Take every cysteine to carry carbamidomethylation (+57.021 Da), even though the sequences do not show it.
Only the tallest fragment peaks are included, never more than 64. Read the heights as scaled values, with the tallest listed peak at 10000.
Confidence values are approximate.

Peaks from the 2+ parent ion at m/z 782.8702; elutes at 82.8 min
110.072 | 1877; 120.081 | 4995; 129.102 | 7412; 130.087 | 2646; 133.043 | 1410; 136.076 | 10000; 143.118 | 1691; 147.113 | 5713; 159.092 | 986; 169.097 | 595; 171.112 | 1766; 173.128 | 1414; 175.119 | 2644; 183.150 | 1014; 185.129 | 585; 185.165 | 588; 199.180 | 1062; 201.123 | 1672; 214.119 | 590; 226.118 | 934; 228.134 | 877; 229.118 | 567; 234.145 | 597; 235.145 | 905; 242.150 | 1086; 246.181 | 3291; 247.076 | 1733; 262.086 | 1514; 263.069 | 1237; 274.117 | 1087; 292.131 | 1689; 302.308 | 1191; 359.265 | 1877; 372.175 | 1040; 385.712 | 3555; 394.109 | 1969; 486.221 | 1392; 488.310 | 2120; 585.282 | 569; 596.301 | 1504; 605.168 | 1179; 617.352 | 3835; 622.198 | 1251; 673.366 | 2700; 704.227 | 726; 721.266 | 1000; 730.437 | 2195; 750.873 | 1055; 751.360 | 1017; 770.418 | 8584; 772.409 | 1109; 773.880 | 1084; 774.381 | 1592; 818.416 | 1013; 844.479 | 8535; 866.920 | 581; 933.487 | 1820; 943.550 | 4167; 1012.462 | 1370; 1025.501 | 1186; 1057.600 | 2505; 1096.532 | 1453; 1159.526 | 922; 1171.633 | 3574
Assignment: MDM[+15.9949]NNVNIEEIVK (prob. 60%) or M[+15.9949]DMNNVNIEEIVK (prob. 40%)
Neutral mass: 1563.726 Da
What each peak is (best match): 147.113 [y1 +K], 246.181 [y2 +V], 359.265 [y3 +I], 488.310 [y4 +E], 617.352 [y5 +E], 730.437 [y6 +I], 844.479 [y7 +N], 943.550 [y8 +V], 1057.600 [y9 +N], 1171.633 [y10 +N], 247.076 [b2 +MD], 394.109 [b3 +M[+15.9949]], 622.198 [b5 +NN], 721.266 [b6 +V], 129.102 [y1-H2O], 130.087 [y1-NH3], 605.168 [b5-NH3], 750.873 [p-CH4SO^2], 372.175 [internal-IEE], 486.221 [internal-NIEE]

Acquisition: Protein cleavage by trypsin.